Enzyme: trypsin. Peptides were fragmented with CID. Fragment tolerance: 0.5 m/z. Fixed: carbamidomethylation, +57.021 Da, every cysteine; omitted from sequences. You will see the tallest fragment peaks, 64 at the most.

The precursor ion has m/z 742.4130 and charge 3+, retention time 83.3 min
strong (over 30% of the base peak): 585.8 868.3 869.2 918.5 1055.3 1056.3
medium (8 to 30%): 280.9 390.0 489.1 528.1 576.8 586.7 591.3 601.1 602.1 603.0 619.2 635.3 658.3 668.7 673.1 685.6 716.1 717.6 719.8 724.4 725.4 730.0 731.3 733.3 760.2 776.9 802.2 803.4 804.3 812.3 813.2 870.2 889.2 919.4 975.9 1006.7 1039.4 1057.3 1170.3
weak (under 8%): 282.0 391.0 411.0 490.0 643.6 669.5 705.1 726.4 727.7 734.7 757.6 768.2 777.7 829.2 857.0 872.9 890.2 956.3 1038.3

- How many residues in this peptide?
  It contains 21 residues.

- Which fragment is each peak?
  390.0: y3 +DQK, 489.1: y4 +V, 602.1: y5 +I, 673.1: y6 +A, 760.2: y7 +S, 889.2: y8 +E, 1170.3: y11 +PAL, 585.8: y11(2+), 635.3: y12(2+) +V, 956.3: b9, 1055.3: b10 +V, 668.7: b13(2+) +PAL, 733.3: b14(2+) +E, 776.9: b15(2+) +S, 812.3: b16(2+) +A, 918.5: b18(2+) +IV, 975.9: b19(2+) +D, 724.4: b14-H2O(2+), 803.4: b16-H2O(2+), 528.1: b10(2+) or y10-H2O(2+), 576.8: b11(2+) or y11-H2O(2+), 391.0: y3+i, 490.0: y4+i, 603.0: y5+i

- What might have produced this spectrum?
  1. TLYSALHGLVPALESAIVDQK 0.99